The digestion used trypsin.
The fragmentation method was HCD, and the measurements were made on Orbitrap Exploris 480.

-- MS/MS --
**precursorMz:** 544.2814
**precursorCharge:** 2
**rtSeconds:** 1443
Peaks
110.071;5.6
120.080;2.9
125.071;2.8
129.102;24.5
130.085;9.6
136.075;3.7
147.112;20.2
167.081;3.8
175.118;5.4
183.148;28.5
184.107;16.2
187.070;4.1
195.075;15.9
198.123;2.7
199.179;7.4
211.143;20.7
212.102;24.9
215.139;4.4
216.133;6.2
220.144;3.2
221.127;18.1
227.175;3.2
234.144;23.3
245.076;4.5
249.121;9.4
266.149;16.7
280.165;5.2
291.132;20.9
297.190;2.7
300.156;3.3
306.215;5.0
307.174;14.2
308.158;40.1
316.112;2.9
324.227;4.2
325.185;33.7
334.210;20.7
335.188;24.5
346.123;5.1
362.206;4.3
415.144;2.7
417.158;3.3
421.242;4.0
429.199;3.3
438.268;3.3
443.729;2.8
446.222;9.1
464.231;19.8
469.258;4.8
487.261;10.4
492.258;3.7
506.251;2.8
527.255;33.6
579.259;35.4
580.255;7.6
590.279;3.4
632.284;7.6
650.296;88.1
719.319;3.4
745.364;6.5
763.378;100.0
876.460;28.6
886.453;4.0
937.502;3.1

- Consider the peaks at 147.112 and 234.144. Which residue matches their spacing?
  The difference is 87.032, which corresponds to serine (S), residue mass 87.032.

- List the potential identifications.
  NPLLADETSK
Confidence: secure

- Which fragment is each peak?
  129.102  y1-H2O+
130.085  y1-NH3+
147.112  y1+
183.148  internal-PL-CO
184.107  a2+
187.070  internal-AD
195.075  b2-NH3+
199.179  internal-LL-CO
211.143  internal-PL
212.102  b2+
216.133  y2-H2O+
227.175  internal-LL
234.144  y2+
245.076  internal-DE
297.190  a3+
300.156  internal-LAD
307.174  b3-H2O+
308.158  b3-NH3+
316.112  internal-ADE
324.227  internal-PLL
325.185  b3+
335.188  y3+
346.123  internal-DET
417.158  internal-ADET
421.242  b4-NH3+
429.199  internal-LADE
438.268  b4+
446.222  y4-H2O+
464.231  y4+
487.261  y9++
579.259  y5+
632.284  y6-H2O+
650.296  y6+
745.364  y7-H2O+
763.378  y7+
876.460  y8+

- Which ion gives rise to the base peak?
  The peak at m/z 763.378 belongs to y7+, i.e. the last 7 residues (LADETSK), charge 1+.

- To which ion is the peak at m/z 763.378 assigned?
  The peak at m/z 763.378 comes from y7+, that is, the last 7 residues (LADETSK), charge 1+.

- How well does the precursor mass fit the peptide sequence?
  Calculation gives m/z 544.2851, hence an error of -6.8 ppm.

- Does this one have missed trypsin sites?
  There are none.